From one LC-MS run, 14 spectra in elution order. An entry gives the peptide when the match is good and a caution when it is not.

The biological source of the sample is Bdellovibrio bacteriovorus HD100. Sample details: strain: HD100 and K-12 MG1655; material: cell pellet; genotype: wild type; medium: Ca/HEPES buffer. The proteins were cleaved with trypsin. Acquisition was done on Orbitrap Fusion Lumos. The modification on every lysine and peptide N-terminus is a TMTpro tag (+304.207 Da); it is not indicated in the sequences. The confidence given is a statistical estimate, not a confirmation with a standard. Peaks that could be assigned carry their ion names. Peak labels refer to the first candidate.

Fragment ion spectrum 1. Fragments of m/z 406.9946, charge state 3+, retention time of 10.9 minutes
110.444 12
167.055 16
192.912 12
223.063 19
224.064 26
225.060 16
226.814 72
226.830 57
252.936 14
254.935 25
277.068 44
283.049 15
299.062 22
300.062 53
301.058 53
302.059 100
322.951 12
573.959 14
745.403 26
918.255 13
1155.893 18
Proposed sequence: unidentified

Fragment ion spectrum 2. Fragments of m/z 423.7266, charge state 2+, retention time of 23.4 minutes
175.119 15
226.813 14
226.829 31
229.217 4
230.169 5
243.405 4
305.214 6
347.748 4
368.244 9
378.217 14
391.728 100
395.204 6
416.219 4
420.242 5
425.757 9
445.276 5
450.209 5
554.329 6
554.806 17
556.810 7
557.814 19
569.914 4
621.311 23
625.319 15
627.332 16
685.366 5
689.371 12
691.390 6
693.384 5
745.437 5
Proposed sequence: no peptide assigned

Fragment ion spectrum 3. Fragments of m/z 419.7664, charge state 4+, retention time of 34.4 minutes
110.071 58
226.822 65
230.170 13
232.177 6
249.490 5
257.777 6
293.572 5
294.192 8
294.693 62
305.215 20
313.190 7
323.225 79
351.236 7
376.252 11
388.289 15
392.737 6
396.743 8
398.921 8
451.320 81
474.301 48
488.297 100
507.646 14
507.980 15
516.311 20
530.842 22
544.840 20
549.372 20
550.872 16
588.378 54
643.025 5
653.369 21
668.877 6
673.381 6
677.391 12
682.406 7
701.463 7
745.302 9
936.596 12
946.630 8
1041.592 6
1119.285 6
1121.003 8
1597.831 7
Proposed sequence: unassigned

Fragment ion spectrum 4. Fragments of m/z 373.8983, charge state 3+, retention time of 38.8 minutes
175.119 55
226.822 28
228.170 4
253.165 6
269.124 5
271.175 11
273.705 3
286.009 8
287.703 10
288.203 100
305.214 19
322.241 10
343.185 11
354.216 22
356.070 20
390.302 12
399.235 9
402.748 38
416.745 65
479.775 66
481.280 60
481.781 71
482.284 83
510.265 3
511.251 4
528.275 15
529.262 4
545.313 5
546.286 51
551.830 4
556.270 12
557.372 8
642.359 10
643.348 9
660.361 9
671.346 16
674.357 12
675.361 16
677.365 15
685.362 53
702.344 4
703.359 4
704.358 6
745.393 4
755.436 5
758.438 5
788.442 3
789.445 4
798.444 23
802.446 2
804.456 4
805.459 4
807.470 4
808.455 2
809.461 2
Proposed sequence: none found

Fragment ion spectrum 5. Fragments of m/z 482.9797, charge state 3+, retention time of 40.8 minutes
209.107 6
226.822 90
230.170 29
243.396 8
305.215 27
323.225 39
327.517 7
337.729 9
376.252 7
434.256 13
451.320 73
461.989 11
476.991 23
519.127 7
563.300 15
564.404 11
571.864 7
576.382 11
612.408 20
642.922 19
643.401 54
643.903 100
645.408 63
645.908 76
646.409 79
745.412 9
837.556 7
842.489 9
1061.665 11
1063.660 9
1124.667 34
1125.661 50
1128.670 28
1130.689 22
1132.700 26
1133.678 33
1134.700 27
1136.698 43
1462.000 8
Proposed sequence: unknown

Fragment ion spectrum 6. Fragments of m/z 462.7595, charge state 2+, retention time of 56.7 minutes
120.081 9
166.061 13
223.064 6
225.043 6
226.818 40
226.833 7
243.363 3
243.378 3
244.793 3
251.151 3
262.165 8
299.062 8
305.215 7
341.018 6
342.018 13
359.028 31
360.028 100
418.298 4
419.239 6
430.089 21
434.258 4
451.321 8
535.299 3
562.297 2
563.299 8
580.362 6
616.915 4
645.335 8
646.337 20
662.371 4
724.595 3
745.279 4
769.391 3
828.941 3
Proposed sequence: none found

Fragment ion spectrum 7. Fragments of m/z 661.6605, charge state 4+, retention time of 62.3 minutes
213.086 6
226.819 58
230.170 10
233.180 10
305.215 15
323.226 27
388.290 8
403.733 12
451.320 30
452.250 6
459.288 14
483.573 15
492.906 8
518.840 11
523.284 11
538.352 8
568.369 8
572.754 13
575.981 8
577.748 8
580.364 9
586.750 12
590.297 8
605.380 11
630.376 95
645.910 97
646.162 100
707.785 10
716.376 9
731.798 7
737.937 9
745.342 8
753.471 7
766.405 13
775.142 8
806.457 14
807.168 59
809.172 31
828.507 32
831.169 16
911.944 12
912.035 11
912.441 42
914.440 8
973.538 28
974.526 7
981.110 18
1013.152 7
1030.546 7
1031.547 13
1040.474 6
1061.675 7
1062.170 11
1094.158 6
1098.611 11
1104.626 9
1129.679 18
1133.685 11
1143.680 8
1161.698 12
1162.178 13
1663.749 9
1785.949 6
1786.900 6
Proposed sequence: unknown

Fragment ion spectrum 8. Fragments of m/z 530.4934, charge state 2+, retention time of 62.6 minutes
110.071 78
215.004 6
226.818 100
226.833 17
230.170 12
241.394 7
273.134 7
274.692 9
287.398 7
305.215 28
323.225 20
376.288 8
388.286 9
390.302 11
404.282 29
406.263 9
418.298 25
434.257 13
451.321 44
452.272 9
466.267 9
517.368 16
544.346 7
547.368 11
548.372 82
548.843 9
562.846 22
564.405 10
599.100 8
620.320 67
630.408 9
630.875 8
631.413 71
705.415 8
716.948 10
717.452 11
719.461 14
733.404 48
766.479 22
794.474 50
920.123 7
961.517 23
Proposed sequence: no reliable match

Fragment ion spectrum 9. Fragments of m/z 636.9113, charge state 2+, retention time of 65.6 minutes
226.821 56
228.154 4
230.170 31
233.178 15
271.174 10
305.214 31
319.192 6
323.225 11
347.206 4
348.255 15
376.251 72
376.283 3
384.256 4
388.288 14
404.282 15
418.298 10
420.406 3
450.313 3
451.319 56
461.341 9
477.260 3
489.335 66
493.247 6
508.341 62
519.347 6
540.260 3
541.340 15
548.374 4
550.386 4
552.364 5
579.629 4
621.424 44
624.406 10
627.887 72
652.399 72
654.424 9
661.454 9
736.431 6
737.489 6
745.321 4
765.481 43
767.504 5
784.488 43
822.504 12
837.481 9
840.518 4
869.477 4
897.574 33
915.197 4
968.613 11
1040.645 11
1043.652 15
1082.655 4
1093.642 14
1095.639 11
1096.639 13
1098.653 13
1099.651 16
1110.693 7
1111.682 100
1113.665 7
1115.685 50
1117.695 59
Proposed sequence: no confident match

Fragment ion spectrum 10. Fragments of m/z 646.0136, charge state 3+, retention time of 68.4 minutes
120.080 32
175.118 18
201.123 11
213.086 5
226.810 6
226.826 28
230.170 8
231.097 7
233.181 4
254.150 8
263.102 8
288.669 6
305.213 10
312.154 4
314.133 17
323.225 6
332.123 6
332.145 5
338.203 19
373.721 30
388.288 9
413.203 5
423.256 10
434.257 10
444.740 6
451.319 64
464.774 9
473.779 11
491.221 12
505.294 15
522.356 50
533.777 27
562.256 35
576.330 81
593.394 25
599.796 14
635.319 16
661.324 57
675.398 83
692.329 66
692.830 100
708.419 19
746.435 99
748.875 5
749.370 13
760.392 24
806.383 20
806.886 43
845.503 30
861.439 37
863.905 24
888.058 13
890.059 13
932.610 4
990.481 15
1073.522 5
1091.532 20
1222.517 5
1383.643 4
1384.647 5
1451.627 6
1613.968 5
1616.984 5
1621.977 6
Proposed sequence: unknown

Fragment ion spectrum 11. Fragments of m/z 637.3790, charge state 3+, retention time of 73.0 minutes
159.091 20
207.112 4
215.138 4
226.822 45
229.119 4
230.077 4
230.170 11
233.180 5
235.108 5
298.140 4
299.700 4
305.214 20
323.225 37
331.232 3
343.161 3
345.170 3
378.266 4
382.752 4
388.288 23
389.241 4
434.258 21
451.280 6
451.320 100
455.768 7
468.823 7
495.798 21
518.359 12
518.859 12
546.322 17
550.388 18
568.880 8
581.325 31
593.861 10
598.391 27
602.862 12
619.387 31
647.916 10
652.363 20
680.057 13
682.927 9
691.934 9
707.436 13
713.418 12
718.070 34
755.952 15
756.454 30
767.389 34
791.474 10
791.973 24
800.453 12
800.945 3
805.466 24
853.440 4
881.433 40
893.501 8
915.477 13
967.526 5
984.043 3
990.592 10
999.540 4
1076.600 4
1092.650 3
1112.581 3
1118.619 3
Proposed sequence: unknown
Seems to contain ions of: EFADNLDSDFK [z=3] - y(1) 451.320, b(2) 581.325, y(2) 598.391, b(3) 652.363, y(3) 713.418, b(4) 767.389, b(5) 881.433, y(5) 915.477

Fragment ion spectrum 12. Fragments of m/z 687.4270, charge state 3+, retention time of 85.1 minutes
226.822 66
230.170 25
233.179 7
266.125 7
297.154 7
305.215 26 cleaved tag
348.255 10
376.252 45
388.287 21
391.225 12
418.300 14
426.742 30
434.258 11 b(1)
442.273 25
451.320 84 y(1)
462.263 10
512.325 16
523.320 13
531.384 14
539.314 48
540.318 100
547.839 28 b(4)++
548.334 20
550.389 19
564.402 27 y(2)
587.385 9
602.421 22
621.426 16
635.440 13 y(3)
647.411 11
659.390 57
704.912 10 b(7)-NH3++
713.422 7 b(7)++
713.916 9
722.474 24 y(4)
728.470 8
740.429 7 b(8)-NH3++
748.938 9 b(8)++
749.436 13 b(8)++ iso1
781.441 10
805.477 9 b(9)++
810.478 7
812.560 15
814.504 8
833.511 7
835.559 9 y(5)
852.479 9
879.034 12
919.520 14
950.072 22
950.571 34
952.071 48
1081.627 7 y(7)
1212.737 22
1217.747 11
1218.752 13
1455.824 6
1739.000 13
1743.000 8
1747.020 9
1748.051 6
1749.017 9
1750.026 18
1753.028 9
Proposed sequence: ELKDMLSALK
Estimated probability: 0.95
Share of listed intensity explained: 23%

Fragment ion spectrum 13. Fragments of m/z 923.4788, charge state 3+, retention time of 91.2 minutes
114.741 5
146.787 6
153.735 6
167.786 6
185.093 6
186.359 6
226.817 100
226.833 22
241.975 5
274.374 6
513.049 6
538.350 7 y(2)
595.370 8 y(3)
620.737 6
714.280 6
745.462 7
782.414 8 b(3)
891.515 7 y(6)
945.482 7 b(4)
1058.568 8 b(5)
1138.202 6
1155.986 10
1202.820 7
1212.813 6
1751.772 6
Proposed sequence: WYQYLMPLEAYDPAQGSK
Estimated probability: 0.90
Share of listed intensity explained: 16%

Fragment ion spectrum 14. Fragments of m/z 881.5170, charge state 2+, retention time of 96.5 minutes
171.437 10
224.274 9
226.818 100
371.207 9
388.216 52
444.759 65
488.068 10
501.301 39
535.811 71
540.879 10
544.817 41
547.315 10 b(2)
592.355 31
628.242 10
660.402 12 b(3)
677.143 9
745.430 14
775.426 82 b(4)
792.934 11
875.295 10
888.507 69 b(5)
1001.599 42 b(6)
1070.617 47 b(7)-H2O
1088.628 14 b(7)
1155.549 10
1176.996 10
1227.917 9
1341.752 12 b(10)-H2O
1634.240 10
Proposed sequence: NQLDLISLASVLAT
Estimated probability: 0.90
Share of listed intensity explained: 35%